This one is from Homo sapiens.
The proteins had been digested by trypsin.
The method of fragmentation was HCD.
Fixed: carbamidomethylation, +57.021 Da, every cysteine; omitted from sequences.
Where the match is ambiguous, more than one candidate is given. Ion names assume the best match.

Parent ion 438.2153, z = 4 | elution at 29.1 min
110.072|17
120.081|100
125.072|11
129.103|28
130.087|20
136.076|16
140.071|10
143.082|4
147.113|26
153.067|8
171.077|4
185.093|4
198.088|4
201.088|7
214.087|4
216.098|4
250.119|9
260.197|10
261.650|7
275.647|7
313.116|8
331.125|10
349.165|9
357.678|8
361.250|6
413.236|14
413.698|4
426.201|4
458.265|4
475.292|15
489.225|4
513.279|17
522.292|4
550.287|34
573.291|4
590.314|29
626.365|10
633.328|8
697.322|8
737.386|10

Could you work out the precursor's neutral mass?
Subtract 1.00728 from the m/z and multiply the result by 4: 1748.832 Da.

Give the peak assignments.
110.072 is imm. H; 120.081 is imm. F; 129.103 is y1-H2O; 130.087 is y1-NH3; 147.113 is y1; 198.088 is internal-QS-H2O; 216.098 is internal-QS; 260.197 is y2; 275.647 is b4^2; 313.116 is internal-DNT-H2O; 331.125 is internal-DNT; 349.165 is b5^2; 361.250 is y3; 458.265 is y4-NH3; 475.292 is y4; 522.292 is a4; 550.287 is b4; 573.291 is y5-NH3; 590.314 is y5; 633.328 is b5-CH4SO; 697.322 is b5; 737.386 is y6

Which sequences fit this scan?
RQQHM(+15.99)QSTFDNTIK (99%)

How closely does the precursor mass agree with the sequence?
Calculation gives m/z 438.2139, hence an error of +3.2 ppm.

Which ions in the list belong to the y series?
y1, y2, y3, y4, y5 and y6.

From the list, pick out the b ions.
b4 and b5.

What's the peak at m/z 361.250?
m/z 361.250 is y3: the last 3 residues (TIK), charge 1+.